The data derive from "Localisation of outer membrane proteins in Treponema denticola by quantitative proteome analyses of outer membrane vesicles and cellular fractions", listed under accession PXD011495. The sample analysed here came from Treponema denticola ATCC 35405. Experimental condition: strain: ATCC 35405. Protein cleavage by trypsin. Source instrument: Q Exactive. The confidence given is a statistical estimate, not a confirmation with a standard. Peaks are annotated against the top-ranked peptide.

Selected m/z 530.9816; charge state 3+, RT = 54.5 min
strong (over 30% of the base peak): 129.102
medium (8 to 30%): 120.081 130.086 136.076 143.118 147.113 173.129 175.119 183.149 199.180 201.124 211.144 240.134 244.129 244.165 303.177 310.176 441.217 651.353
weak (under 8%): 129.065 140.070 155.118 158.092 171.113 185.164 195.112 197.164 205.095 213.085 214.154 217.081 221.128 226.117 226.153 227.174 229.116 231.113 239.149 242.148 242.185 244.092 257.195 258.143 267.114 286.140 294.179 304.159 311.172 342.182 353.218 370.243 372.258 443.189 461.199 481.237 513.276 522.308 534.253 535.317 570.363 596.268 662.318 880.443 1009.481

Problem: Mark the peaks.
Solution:
147.11 y_1+ +K
310.18 y_2+ +Y
441.22 y_3+ +M
651.35 y_5+ +PI
370.24 b_3+ +KQL
570.36 b_5+ +IS
129.10 y_1-H2O+
130.09 y_1-NH3+
239.15 b_2-H2O+
240.13 b_2-NH3+
120.08 b_2-H2O++
353.22 b_3-NH3+
342.18 internal PIM
136.08 imm Y

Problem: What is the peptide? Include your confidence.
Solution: KQLISIKEPIMYK, 0.99

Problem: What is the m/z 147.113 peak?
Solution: That peak, m/z 147.113, is y_1+: the last residue (K), charge 1+.

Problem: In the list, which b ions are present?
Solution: b3 and b5.

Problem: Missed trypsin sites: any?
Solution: 2, C-terminal to K1 and K7.